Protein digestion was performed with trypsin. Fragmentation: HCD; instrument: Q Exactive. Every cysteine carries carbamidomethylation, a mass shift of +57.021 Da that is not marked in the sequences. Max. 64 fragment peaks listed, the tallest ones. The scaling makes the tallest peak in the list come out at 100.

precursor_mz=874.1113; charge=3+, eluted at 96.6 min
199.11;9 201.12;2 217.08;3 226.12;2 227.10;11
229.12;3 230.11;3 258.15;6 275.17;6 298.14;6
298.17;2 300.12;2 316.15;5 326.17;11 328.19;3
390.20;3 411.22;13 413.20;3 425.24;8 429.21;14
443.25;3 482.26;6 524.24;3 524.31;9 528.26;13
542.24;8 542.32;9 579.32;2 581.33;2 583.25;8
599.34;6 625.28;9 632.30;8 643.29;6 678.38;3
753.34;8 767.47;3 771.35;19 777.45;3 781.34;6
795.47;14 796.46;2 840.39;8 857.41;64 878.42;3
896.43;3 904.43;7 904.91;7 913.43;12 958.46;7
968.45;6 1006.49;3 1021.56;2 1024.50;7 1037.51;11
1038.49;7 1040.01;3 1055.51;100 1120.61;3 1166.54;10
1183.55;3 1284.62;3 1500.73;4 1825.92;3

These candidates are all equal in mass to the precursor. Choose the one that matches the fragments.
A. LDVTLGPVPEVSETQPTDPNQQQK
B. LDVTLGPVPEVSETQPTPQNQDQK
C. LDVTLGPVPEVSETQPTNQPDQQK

B; LDVTLGPVPEVSETQPTPQNQDQK.

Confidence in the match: very strong, 99%
Assignments:
m/z 275.17: y2
m/z 390.20: y3
m/z 632.30: y5
m/z 857.41: y7
m/z 429.21: y7++
m/z 958.46: y8
m/z 1055.51: y9
m/z 528.26: y9++
m/z 1183.55: y10
m/z 1284.62: y11
m/z 913.43: y16++
m/z 1040.01: y19++
m/z 229.12: b2
m/z 328.19: b3
m/z 542.32: b5
m/z 599.34: b6
m/z 795.47: b8
m/z 1021.56: b10
m/z 1120.61: b11
m/z 258.15: y2-NH3
m/z 840.39: y7-NH3
m/z 1037.51: y9-H2O
m/z 1038.49: y9-NH3
m/z 1166.54: y10-NH3
m/z 904.43: y16-H2O++
m/z 904.91: y16-NH3++
m/z 411.22: b4-H2O
m/z 524.31: b5-H2O
m/z 581.33: b6-H2O
m/z 678.38: b7-H2O
m/z 777.45: b8-H2O
m/z 201.12: a2
m/z 767.47: a8
m/z 199.11: internal-PT
m/z 217.08: internal-SE
m/z 226.12: internal-QP
m/z 227.10: internal-PE
m/z 230.11: internal-TQ
m/z 298.14: internal-DVT-H2O
m/z 316.15: internal-DVT
m/z 326.17: internal-VPE
m/z 413.20: internal-PEVS
m/z 425.24: internal-VPEV
m/z 542.24: internal-PEVSE
m/z 583.25: internal-PQNQD
m/z 643.29: internal-PEVSET